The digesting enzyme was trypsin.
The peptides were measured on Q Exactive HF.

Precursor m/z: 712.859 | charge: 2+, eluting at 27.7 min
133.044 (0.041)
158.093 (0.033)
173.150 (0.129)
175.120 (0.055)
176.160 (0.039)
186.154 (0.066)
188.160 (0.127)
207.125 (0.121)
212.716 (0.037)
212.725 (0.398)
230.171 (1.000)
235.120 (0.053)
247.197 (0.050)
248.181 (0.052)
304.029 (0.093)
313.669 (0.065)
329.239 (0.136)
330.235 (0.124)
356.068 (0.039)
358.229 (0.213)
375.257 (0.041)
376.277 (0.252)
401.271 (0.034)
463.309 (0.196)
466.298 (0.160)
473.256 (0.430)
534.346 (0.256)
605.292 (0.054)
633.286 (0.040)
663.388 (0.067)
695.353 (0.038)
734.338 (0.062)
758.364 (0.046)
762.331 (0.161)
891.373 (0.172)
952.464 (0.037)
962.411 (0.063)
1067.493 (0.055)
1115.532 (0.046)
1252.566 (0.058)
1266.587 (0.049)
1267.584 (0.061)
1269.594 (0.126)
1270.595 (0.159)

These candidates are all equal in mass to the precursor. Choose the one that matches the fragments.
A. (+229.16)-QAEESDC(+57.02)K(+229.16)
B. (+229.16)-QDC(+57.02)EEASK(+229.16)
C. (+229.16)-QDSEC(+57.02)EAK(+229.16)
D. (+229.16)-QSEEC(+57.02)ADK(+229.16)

Select B ((+229.16)-QDC(+57.02)EEASK(+229.16)).

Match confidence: 0.99
Peak identities:
- 133.04: Imm-C(cam)
- 230.17: tag ion
- 330.24: a1
- 358.23: b1
- 376.28: y1
- 463.31: y2
- 473.26: b2
- 534.35: y3
- 605.29: a3
- 633.29: b3
- 663.39: y4
- 734.34: a4
- 762.33: b4
- 891.37: b5
- 952.46: y6
- 962.41: b6
- 1067.49: y7